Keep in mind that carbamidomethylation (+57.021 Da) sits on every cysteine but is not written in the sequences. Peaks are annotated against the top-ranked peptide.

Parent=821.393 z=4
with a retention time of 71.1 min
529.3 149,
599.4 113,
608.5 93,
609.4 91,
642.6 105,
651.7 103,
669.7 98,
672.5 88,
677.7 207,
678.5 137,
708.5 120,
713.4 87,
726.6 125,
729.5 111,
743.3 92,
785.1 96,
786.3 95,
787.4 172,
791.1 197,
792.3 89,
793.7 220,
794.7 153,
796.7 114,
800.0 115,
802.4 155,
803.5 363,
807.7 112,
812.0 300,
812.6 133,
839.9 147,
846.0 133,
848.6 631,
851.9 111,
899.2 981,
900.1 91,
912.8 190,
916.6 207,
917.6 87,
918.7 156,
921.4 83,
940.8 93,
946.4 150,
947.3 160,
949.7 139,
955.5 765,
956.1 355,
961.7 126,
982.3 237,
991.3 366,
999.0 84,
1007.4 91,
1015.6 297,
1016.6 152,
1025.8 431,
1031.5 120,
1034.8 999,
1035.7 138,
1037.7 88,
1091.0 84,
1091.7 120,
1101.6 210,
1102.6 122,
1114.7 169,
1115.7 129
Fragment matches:
m/z 848.6: y15 2+
m/z 899.2: y16 2+
m/z 955.5: y17 2+
m/z 991.3: y18 2+
m/z 1034.8: y19 2+
m/z 1091.0: y20 2+
m/z 529.3: b5
m/z 851.9: b16 2+
m/z 916.6: b17 2+
Peptide matches:
1) ATDLQSIQ[Deamidated]DEISALTDEIDGISNRTEFN[Deamidated]GK (0.40)
2) ATDLQ[Deamidated]SIQDEISALTDEIDGISNRTEFN[Deamidated]GK (0.15)
3) ATDLQSIQDEISALTDEIDGISNRTEFN[Deamidated]GK as its M+1 isotope (0.10)
4) ATDLQSIQDEISALTDEIDGISN[Deamidated]RTEFN[Deamidated]GK (0.05)
5) none of these (0.30)

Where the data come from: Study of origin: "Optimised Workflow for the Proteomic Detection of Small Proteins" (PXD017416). organism=Bacillus subtilis subsp. subtilis str. 168. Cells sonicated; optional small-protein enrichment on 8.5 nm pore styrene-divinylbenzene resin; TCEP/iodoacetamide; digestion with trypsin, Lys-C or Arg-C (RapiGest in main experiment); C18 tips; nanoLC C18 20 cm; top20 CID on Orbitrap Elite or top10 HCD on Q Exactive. Sample details: strain: 168 trp+; material: cells (intracellular proteins); extract: Lys-C digest; method: LTQ Orbitrap Elite, CID. Enzyme: trypsin. Fragmented using CID. Expect fragment mass errors of up to 0.5 m/z.